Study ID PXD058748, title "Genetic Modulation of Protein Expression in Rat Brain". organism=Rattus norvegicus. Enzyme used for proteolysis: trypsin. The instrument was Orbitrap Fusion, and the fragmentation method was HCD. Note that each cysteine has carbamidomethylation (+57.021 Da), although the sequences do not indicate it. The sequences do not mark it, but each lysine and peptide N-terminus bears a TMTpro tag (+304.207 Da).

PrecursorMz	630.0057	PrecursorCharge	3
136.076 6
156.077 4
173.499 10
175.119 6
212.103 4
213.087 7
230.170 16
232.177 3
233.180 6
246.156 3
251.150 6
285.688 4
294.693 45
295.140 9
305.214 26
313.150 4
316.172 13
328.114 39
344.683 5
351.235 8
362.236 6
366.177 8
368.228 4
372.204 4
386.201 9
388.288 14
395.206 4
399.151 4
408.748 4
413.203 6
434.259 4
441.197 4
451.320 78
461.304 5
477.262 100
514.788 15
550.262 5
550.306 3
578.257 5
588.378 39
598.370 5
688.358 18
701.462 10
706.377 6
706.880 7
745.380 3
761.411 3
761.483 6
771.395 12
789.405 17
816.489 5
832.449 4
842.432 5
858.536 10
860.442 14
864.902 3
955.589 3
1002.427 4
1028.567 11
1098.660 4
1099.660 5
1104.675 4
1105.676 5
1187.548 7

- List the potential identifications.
  GDPGGTAPDDLHK (prob. 99%)

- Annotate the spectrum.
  {"y(1) +K": 451.320, "y(2) +H": 588.378, "y(2) 2+": 294.693, "y(3) +L": 701.462, "y(3) 2+": 351.235, "y(4) +D": 816.489, "y(4) 2+": 408.748, "y(6) +PD": 1028.567, "y(6) 2+": 514.788, "y(7) 2+ +A": 550.306, "y(11) 2+": 706.377, "b(1) +G": 362.236, "b(2) +D": 477.262, "b(5) +PGG": 688.358, "b(6) +T": 789.405, "b(7) +A": 860.442, "b(10) +PDD": 1187.548, "b(6)-H2O": 771.395, "b(7)-H2O": 842.432, "a(6)": 761.411, "a(7)": 832.449, "internal PGG": 212.103, "internal DP": 213.087, "internal LH": 251.150, "internal PGGT": 313.150, "internal PDD": 328.114, "internal DLH": 366.177, "internal APDD": 399.151, "internal PDDL": 441.197, "internal PDDLH": 578.257, "intact tag": 305.214, "y(11) 2+ M+1": 706.880}

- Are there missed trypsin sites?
  Zero missed sites.

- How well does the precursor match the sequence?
  Calc. m/z 630.0067, error -1.6 ppm.